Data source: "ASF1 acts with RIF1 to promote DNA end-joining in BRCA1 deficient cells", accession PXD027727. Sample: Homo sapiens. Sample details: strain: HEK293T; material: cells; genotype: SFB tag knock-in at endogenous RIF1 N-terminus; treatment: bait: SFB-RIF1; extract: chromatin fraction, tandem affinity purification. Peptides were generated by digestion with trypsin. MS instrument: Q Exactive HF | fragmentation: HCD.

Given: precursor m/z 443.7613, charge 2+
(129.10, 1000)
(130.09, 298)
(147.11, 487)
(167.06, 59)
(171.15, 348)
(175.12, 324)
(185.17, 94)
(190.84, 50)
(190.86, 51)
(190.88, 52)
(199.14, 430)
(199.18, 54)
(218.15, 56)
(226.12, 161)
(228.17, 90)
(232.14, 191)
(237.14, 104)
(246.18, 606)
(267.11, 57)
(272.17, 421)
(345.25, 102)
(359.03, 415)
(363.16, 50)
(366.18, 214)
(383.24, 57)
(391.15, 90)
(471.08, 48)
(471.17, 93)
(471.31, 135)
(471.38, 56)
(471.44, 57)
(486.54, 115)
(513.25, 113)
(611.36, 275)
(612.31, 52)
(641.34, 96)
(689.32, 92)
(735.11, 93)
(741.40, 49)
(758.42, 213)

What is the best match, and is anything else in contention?
KFVEHVK (prob. 99%)

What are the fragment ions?
m/z 129.10: y1-H2O
m/z 130.09: y1-NH3
m/z 147.11: y1
m/z 228.17: y2-H2O
m/z 246.18: y2
m/z 366.18: int VEH
m/z 383.24: y3
m/z 513.25: int FVEH
m/z 611.36: y5
m/z 641.34: b5
m/z 741.40: y6-NH3
m/z 758.42: y6

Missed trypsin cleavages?
Yes; the enzyme missed 1, after K1.

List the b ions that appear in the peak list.
b5.

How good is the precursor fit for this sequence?
The calculated m/z is 443.7609, so the error is +0.9 ppm.

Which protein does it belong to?
Cip1-interacting zinc finger protein (CIZ1, Q9ULV3), residues 699 to 705.